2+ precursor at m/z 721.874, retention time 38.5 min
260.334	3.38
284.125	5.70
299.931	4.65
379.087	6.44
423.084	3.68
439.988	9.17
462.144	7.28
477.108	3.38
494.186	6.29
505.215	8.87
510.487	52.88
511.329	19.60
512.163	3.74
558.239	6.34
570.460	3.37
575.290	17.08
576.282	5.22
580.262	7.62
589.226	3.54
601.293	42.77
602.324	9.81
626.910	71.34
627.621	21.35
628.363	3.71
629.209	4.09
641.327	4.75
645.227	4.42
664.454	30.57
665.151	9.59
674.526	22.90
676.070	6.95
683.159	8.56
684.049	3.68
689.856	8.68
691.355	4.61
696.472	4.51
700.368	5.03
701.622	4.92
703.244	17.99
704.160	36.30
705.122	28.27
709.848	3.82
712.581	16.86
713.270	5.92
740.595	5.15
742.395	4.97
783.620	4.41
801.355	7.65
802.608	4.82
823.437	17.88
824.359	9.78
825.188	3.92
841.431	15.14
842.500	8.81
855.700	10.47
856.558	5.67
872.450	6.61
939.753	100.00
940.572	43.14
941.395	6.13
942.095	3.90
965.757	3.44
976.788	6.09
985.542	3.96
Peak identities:
| m/z | ion |
|---|---|
| 601.293 | y5 |
| 700.368 | y6 +V |
| 872.450 | y8 +AT |
| 985.542 | y9 +L |
| 641.327 | b7 |
| 742.395 | b8 +T |
| 841.431 | b9 +V |
| 823.437 | b9-H2O |
Leading candidate: GDVNALATVPSQNR via the M+1 peak
Chance of being right: 0.60
Alternatives: n/a

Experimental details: Digested with trypsin. Fragmentation was done with CID.